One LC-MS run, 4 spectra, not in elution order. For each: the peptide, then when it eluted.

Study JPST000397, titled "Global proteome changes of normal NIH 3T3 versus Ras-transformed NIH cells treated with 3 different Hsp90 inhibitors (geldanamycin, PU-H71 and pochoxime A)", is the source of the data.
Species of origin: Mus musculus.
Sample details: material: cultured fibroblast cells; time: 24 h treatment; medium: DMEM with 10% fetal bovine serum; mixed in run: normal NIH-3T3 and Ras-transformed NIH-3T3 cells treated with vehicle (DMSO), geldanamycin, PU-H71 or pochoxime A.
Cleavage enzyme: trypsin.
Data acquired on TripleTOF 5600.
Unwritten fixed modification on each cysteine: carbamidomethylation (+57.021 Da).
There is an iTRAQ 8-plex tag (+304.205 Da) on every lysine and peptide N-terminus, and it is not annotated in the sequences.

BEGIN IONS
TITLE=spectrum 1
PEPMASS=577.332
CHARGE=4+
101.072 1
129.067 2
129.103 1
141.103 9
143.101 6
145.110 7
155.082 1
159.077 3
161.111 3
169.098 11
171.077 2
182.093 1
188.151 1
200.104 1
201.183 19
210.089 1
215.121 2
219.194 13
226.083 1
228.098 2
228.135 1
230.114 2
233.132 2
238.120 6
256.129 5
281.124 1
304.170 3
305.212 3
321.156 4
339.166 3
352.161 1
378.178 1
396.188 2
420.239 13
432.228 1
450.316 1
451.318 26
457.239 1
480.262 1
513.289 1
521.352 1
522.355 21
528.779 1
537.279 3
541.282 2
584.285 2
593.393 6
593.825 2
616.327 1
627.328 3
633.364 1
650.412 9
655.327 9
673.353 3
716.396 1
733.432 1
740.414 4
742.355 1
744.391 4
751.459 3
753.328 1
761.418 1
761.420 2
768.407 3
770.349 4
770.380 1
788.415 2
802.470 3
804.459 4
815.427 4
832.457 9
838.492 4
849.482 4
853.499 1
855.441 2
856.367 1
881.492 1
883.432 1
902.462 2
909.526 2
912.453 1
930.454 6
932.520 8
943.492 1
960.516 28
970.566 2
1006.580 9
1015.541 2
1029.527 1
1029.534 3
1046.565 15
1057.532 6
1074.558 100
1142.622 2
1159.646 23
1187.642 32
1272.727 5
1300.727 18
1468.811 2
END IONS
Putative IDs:
* DGRGAAQNIIPASTGAAK: 0.99
Fragment ions: 101.07 imm(Q); 129.07 GA internal; 141.10 PA-CO internal; 159.08 AS internal; 169.10 PA internal; 200.10 AQ internal; 228.14 NI internal; 230.11 TGA internal; 238.12 PAS-H2O internal; 256.13 PAS internal; 305.21 whole tag; 420.24 b_1; 451.32 y_1; 522.36 y_2; 528.78 b_8-H2O++; 593.39 y_3; 633.36 b_3; 650.41 y_4; 673.35 b_4-NH3; 744.39 b_5-NH3; 751.46 y_5; 761.42 b_5; 804.46 a_6; 815.43 b_6-NH3; 832.46 b_6; 838.49 y_6; 909.53 y_7; 932.52 a_7; 943.49 b_7-NH3; 960.52 b_7; 1006.58 y_8; 1046.57 a_8; 1057.53 b_8-NH3; 1074.56 b_8; 1159.65 a_9; 1187.64 b_9; 1272.73 a_10; 1300.73 b_10; 1468.81 b_12
RT (min): 17.5

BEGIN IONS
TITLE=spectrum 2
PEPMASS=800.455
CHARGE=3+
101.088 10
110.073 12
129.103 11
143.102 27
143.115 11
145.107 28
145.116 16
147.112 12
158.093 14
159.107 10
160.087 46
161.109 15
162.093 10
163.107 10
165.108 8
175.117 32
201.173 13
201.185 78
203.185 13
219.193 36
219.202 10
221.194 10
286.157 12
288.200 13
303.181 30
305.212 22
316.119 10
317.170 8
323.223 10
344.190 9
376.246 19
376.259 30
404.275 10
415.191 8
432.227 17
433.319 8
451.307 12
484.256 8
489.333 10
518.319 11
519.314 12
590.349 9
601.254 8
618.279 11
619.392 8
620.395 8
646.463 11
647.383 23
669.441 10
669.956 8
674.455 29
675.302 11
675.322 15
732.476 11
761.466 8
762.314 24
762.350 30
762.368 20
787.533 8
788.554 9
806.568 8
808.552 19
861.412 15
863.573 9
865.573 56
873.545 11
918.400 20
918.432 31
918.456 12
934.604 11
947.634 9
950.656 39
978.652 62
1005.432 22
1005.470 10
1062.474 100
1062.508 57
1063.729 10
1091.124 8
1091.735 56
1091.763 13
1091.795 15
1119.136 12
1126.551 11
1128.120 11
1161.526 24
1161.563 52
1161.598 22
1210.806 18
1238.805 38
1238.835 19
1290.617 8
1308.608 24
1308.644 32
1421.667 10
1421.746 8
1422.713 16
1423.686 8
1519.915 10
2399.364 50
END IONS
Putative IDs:
* AKGILFVGSGVSGGEEGAR: 0.99
Fragment ions: 158.09 y_1-NH3; 175.12 y_1; 303.18 y_3; 305.21 whole tag; 376.25 b_1; 415.19 y_4-NH3; 432.23 y_4; 601.25 y_6-NH3; 618.28 y_6; 669.44 b_7++; 675.30 y_7; 732.48 b_9-H2O++; 761.47 b_10-NH3++; 762.35 y_8; 808.55 b_2; 861.41 y_9; 865.57 b_3; 918.43 y_10; 950.66 a_4; 978.65 b_4; 1005.47 y_11; 1062.47 y_12; 1091.74 b_5; 1161.56 y_13; 1210.81 a_6; 1238.81 b_6; 1290.62 y_14-H2O; 1308.61 y_14
RT (min): 27.1

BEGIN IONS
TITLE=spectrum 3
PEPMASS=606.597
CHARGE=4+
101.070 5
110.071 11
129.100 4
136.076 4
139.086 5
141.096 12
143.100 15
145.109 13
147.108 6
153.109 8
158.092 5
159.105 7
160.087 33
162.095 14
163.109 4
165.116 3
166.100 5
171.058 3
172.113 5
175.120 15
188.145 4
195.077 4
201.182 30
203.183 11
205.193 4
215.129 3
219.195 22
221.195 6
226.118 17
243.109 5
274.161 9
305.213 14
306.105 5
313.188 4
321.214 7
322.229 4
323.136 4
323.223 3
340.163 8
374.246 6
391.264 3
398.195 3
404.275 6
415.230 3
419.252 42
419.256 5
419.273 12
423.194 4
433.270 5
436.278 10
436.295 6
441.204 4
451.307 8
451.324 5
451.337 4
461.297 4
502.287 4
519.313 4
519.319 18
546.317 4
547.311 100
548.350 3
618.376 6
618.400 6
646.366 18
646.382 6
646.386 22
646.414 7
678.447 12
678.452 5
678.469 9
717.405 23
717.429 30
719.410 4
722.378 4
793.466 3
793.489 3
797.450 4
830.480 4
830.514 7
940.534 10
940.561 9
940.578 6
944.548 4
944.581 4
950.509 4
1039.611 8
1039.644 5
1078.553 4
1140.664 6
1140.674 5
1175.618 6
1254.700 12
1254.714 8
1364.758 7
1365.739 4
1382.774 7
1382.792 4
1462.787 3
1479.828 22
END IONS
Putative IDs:
* NQVALNPQNTVFDAKR: 0.99
Fragment ions: 101.07 imm(Q); 158.09 y_1-NH3; 175.12 y_1; 305.21 whole tag; 340.16 NPQ internal; 391.26 a_1; 419.26 b_1; 519.32 a_2; 547.31 b_2; 618.38 a_3; 646.38 b_3; 678.45 y_3; 717.43 b_4; 793.49 y_4; 797.45 y_11++; 830.51 b_5; 940.56 y_5; 944.55 b_6; 1039.61 y_6; 1140.66 y_7; 1254.71 y_8; 1364.76 y_9-H2O; 1365.74 y_9-NH3; 1382.77 y_9; 1462.79 y_10-NH3; 1479.83 y_10
RT (min): 23.4

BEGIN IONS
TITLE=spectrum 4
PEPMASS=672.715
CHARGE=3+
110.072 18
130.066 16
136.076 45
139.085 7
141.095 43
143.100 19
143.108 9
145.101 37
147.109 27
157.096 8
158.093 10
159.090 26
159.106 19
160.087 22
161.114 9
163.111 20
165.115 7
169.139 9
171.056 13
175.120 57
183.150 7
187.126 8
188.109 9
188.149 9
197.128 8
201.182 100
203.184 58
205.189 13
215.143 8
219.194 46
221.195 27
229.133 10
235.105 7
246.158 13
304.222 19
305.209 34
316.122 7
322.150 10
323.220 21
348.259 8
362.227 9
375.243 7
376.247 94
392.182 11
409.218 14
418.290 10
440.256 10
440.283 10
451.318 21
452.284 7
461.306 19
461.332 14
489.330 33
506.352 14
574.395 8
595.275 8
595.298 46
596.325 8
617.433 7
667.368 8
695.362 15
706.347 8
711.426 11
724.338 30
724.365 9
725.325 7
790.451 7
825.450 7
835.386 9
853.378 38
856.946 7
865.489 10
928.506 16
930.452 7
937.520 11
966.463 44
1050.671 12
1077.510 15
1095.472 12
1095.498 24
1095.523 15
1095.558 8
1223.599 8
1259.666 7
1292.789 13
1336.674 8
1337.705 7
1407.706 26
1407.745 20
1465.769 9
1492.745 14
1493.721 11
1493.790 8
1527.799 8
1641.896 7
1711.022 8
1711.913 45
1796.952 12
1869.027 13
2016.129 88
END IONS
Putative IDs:
* AIKELEEWYAR: 0.99
Fragment ions: 136.08 imm(Y); 158.09 y_1-NH3; 159.09 imm(W); 175.12 y_1; 229.13 y_2-NH3; 246.16 y_2; 305.21 whole tag; 348.26 a_1; 376.25 b_1; 409.22 y_3; 461.33 a_2; 489.33 b_2; 595.30 y_4; 711.43 b_7++; 724.34 y_5; 853.38 y_6; 966.46 y_7; 1050.67 b_4; 1077.51 y_8-H2O; 1095.50 y_8; 1292.79 b_6; 1527.80 y_9; 2016.13 precursor
RT (min): 38.0